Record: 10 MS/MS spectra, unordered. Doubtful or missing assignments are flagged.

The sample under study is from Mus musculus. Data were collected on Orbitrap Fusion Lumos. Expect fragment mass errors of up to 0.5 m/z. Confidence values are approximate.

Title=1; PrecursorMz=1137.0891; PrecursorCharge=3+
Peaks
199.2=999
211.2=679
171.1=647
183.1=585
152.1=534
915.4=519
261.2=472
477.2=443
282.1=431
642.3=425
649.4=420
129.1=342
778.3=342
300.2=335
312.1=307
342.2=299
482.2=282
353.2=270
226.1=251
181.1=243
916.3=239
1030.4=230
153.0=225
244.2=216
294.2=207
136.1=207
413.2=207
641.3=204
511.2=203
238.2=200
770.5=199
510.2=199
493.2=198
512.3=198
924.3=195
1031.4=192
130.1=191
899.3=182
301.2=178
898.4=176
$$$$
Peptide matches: not identified
Observed mass: 3408.245 Da

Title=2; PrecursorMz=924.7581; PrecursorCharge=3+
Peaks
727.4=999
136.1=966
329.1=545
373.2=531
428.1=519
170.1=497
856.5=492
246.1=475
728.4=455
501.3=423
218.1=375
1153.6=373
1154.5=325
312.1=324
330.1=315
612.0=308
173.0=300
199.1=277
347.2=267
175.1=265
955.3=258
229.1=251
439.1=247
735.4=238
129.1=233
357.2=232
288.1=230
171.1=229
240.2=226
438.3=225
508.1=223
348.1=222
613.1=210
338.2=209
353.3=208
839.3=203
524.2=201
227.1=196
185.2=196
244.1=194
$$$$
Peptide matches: unknown
Observed mass: 2771.252 Da

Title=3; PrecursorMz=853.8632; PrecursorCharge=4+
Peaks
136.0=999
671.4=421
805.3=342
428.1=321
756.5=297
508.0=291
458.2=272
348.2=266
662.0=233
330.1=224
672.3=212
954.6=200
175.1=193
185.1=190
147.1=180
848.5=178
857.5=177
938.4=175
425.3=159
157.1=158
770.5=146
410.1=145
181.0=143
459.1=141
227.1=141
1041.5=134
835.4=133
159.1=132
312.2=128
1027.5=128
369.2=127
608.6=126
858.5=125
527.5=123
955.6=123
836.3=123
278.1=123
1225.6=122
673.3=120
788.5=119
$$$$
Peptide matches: no peptide assigned
Observed mass: 3411.424 Da

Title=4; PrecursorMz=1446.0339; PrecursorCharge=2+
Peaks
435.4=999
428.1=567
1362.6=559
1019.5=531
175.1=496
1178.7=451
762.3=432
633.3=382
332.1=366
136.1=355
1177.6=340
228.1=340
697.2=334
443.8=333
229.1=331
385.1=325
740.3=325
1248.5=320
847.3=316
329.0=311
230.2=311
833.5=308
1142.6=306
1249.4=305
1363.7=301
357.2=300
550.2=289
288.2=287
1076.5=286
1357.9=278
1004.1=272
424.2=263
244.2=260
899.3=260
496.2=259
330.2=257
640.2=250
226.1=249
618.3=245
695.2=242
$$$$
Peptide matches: unidentified
Observed mass: 2890.053 Da

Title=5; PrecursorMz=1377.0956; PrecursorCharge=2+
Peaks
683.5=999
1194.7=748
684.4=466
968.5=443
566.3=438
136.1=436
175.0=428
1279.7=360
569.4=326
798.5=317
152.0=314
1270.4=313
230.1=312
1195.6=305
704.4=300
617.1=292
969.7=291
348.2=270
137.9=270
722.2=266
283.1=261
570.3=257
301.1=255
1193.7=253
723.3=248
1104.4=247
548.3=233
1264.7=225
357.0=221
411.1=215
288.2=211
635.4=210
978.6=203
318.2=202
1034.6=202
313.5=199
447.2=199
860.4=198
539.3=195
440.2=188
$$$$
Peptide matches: no peptide assigned
Observed mass: 2752.177 Da

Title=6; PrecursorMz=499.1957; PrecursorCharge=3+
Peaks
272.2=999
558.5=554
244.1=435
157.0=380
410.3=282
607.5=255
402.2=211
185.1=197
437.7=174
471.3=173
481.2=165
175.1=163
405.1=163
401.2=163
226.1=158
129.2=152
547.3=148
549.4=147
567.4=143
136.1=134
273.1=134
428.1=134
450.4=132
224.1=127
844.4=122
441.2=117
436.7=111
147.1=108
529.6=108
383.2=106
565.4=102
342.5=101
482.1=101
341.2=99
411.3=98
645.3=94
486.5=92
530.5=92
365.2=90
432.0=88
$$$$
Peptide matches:
  SPGS[Phospho]VSTHHSS[Phospho]PR | weak
  S[Phospho]PGSVSTHHSS[Phospho]PR | very weak
  SPGSVS[Phospho]THHSS[Phospho]PR | very weak
The fragments leave the site open.
Observed mass: 1494.565 Da
Fragment ions (best match): a2 or y1-18 = 157.0, y1 = 175.1, b2 = 185.1, b3-18 = 224.1, y2 = 272.2, y3-98 = 341.2, y7-98^2 = 402.2, b5-98 = 410.3, b5-98 M+1 = 411.3, b9-98^2 = 436.7, b10^2 = 529.6, y5-98 = 565.4, y11-98^2 = 607.5, y5-18 = 645.3

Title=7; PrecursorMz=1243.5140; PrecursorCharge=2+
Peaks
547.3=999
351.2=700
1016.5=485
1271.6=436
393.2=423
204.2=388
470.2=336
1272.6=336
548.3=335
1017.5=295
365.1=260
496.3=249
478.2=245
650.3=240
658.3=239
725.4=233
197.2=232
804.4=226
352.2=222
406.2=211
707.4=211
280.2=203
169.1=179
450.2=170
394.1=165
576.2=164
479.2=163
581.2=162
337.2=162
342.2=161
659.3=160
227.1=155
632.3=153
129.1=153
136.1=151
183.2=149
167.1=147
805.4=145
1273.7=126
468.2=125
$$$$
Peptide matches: no reliable match
Observed mass: 2485.013 Da

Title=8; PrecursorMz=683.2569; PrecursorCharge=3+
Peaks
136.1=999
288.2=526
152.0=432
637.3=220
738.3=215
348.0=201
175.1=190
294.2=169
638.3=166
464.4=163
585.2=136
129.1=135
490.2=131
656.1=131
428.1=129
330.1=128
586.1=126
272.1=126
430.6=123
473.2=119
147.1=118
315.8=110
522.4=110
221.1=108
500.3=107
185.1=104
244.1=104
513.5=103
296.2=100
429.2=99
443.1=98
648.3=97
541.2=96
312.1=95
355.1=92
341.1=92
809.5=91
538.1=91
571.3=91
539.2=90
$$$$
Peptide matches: unknown
Observed mass: 2046.749 Da

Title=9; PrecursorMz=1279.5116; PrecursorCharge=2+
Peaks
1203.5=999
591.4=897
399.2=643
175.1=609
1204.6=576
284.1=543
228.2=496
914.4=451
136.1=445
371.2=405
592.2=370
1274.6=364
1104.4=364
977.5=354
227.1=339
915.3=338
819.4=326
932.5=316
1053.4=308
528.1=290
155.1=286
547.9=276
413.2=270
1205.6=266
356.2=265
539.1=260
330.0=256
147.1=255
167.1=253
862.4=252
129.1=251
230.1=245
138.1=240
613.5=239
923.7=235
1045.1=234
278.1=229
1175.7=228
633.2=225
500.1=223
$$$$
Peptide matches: no peptide assigned
Observed mass: 2557.009 Da

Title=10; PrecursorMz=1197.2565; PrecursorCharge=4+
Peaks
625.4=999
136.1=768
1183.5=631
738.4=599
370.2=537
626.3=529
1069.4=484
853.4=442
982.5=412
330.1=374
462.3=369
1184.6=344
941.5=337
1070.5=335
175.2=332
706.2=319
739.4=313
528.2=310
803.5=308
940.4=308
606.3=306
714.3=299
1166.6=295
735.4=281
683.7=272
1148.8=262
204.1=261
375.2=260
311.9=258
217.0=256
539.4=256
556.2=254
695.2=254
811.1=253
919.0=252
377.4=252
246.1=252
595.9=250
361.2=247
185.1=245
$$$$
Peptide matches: no reliable match
Observed mass: 4784.997 Da